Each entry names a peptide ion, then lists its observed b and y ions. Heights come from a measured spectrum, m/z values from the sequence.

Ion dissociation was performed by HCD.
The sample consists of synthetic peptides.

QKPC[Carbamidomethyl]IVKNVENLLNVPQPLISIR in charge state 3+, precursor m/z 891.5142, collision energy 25
175.119 Th, 24 [y1]; 257.161 Th, 19 [b2]; 375.235 Th, 60 [y3]; 462.287 Th, 224 [y8++]; 511.821 Th, 14 [y9++];
655.848 Th, 26 [b11++]; 712.390 Th, 78 [b12++]; 768.932 Th, 114 [b13++]; 825.953 Th, 171 [b14++]; 875.488 Th, 493 [b15++];
923.567 Th, 999 [y8]; 988.043 Th, 35 [b17++]; 1022.636 Th, 79 [y9]; 1023.607 Th, 35 [y18++]; 1136.679 Th, 170 [y10];
1208.691 Th, 153 [y21++]; 1249.763 Th, 55 [y11]

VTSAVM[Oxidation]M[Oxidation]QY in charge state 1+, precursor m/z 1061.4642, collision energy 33
201.123 Th, 102 [b2]; 310.140 Th, 285 [y2]; 359.193 Th, 723 [b4]; 457.175 Th, 838 [y3]; 458.261 Th, 368 [b5];
604.211 Th, 999 [y4]; 605.296 Th, 389 [b6]; 703.279 Th, 148 [y5]; 774.316 Th, 51 [y6]; 861.348 Th, 70 [y7]

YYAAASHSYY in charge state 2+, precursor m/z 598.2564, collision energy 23
182.081 Th, 275 [y1]; 327.134 Th, 419 [b2]; 398.171 Th, 178 [b3]; 426.188 Th, 19 [b8++]; 435.193 Th, 19 [y8++];
469.208 Th, 41 [b4]; 569.235 Th, 25 [y4]; 656.267 Th, 82 [y5]; 727.305 Th, 150 [y6]; 798.342 Th, 248 [y7];
851.368 Th, 96 [b8]; 869.379 Th, 999 [y8]; 1014.432 Th, 140 [b9]; 1032.442 Th, 108 [y9]

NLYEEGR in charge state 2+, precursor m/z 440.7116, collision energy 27
175.119 Th, 17 [y1]; 228.134 Th, 174 [b2]; 232.140 Th, 82 [y2]; 327.148 Th, 27 [y5++]; 361.183 Th, 115 [y3];
383.690 Th, 17 [y6++]; 391.198 Th, 54 [b3]; 490.226 Th, 322 [y4]; 520.240 Th, 3 [b4]; 653.289 Th, 999 [y5];
766.373 Th, 28 [y6]

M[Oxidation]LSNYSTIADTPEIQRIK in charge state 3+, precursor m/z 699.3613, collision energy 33
147.113 Th, 193 [y1]; 261.127 Th, 482 [b2]; 329.224 Th, 33 [y5++]; 348.159 Th, 55 [b3]; 416.298 Th, 45 [y3];
442.272 Th, 297 [y7++]; 492.795 Th, 140 [y8++]; 544.357 Th, 197 [y4]; 585.828 Th, 48 [y10++]; 625.265 Th, 133 [b5];
657.441 Th, 255 [y5]; 692.893 Th, 45 [y12++]; 736.409 Th, 66 [y13++]; 786.483 Th, 63 [y6]; 813.345 Th, 47 [b7];
883.536 Th, 999 [y7]; 918.479 Th, 66 [y16++]; 984.584 Th, 430 [y8]; 1099.611 Th, 363 [y9]; 1170.648 Th, 459 [y10];
1283.732 Th, 46 [y11]; 1384.779 Th, 46 [y12]

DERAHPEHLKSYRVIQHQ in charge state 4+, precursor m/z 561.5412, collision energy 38
147.076 Th, 931 [y1]; 245.077 Th, 72 [b2]; 284.135 Th, 245 [y2]; 305.141 Th, 147 [b5++]; 353.667 Th, 35 [b6++];
401.178 Th, 120 [b3]; 412.194 Th, 50 [y3]; 418.188 Th, 143 [b7++]; 470.265 Th, 128 [y11+++]; 472.215 Th, 131 [b4];
486.718 Th, 311 [b8++]; 513.279 Th, 26 [y12+++]; 515.775 Th, 40 [y8++]; 525.278 Th, 45 [y4]; 540.606 Th, 126 [b13+++];
543.260 Th, 82 [b9++]; 545.630 Th, 121 [y13+++]; 573.629 Th, 46 [b14+++]; 579.823 Th, 151 [y9++]; 607.307 Th, 26 [b10++];
609.274 Th, 999 [b5]; 611.324 Th, 91 [b15+++]; 624.346 Th, 43 [y5]; 636.365 Th, 148 [y10++]; 654.010 Th, 274 [b16+++];
704.894 Th, 123 [y11++]; 769.415 Th, 59 [y12++]; 810.406 Th, 31 [b13++]; 817.942 Th, 46 [y13++]; 835.369 Th, 244 [b7];
859.940 Th, 43 [b14++]; 916.482 Th, 96 [b15++]; 980.511 Th, 126 [b16++]; 1030.543 Th, 92 [y8]; 1158.638 Th, 48 [y9];
1271.722 Th, 29 [y10]

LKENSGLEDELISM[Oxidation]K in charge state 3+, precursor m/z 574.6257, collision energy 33
147.113 Th, 504 [y1]; 242.186 Th, 115 [b2]; 247.636 Th, 42 [y4++]; 294.148 Th, 228 [y2]; 304.178 Th, 50 [y5++];
315.166 Th, 93 [b6++]; 371.229 Th, 81 [b3]; 381.180 Th, 999 [y3]; 426.213 Th, 71 [y7++]; 493.743 Th, 83 [b9++];
494.264 Th, 928 [y4]; 558.264 Th, 159 [b10++]; 572.304 Th, 79 [b5]; 607.348 Th, 434 [y5]; 629.325 Th, 303 [b6];
671.348 Th, 79 [b12++]; 736.391 Th, 196 [y6]; 742.409 Th, 242 [b7]; 851.418 Th, 295 [y7]; 871.452 Th, 115 [b8];
980.461 Th, 119 [y8]; 986.479 Th, 137 [b9]; 1115.521 Th, 195 [b10]

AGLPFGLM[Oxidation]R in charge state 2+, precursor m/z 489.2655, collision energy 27
129.066 Th, 6 [b2]; 175.119 Th, 6 [y1]; 242.150 Th, 51 [b3]; 320.168 Th, 5 [y5++]; 322.154 Th, 8 [y2];
339.203 Th, 7 [b4]; 368.694 Th, 999 [y6++]; 425.236 Th, 52 [y7++]; 435.238 Th, 7 [y3]; 486.271 Th, 3 [b5];
492.260 Th, 101 [y4]; 543.293 Th, 2 [b6]; 639.328 Th, 91 [y5]; 656.377 Th, 1 [b7]; 736.381 Th, 347 [y6];
849.465 Th, 3 [y7]; 906.487 Th, 3 [y8]

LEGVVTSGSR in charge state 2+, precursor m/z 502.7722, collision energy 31
175.119 Th, 129 [y1]; 243.134 Th, 485 [b2]; 300.155 Th, 298 [b3]; 319.172 Th, 39 [y3]; 399.224 Th, 129 [b4];
406.204 Th, 141 [y4]; 446.230 Th, 42 [y9++]; 507.252 Th, 433 [y5]; 606.321 Th, 812 [y6]; 705.389 Th, 97 [y7];
762.410 Th, 999 [y8]; 891.453 Th, 153 [y9]

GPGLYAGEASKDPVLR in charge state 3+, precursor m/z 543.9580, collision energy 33
155.081 Th, 486 [b2]; 175.119 Th, 290 [y1]; 212.103 Th, 518 [b3]; 288.203 Th, 33 [y2]; 325.187 Th, 168 [b4];
364.227 Th, 61 [y6++]; 443.261 Th, 118 [y8++]; 484.324 Th, 862 [y4]; 488.250 Th, 82 [b5]; 507.783 Th, 71 [y9++];
516.261 Th, 48 [b11++]; 536.293 Th, 292 [y10++]; 571.812 Th, 509 [y11++]; 599.351 Th, 179 [y5]; 653.344 Th, 999 [y12++];
709.886 Th, 141 [y13++]; 727.446 Th, 90 [y6]; 738.396 Th, 643 [y14++]; 814.478 Th, 154 [y7]; 885.515 Th, 176 [y8];
1071.579 Th, 110 [y10]; 1142.616 Th, 50 [y11]

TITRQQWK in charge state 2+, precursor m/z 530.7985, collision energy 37
147.113 Th, 541 [y1]; 215.139 Th, 294 [b2]; 333.192 Th, 223 [y2]; 423.733 Th, 56 [y6++]; 457.746 Th, 39 [b7++];
472.288 Th, 180 [b4]; 480.275 Th, 139 [y7++]; 589.309 Th, 40 [y4]; 600.346 Th, 172 [b5]; 728.405 Th, 944 [b6];
745.410 Th, 103 [y5]; 846.458 Th, 999 [y6]; 914.484 Th, 183 [b7]